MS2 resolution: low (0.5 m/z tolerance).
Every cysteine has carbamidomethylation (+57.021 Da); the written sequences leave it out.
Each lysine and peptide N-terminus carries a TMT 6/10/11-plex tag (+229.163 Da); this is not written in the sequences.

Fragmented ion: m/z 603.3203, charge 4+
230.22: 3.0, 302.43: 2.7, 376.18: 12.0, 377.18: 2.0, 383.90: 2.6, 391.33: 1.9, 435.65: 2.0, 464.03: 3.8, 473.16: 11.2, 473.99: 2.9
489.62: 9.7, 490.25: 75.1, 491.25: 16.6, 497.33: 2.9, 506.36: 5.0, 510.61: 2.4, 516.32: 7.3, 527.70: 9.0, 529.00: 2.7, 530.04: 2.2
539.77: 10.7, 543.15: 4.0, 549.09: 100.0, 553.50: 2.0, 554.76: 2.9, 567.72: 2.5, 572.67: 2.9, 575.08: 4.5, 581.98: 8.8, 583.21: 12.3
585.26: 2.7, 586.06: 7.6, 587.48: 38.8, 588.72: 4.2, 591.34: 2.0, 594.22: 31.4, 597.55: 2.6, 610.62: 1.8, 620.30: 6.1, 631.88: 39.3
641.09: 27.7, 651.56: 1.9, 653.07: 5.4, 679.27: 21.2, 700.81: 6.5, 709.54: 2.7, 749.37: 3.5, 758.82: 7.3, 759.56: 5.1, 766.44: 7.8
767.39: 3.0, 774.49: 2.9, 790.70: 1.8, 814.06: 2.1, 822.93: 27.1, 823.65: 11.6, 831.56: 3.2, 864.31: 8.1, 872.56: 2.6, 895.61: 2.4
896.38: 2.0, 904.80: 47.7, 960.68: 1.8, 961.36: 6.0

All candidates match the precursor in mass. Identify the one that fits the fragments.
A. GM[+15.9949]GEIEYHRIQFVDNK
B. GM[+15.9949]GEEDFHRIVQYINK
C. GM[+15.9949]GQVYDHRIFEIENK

Which one? B, GM[+15.9949]GEEDFHRIVQYINK. b and y ions that find a matching peak: 11 for A, 30 for B and 10 for C.

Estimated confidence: 99%
Annotation: 376.18 is y1, 377.18 is y1 M+1, 473.16 is b3-H2O or y2-NH3, 490.25 is y2, 549.09 is b12+++, 620.30 is b4, 631.88 is y8++, 641.09 is b14+++ or y13+++, 679.27 is b15+++, 758.82 is b11++, 766.44 is y4, 767.39 is y4 M+1, 831.56 is y11++, 864.31 is b6, 904.80 is b13++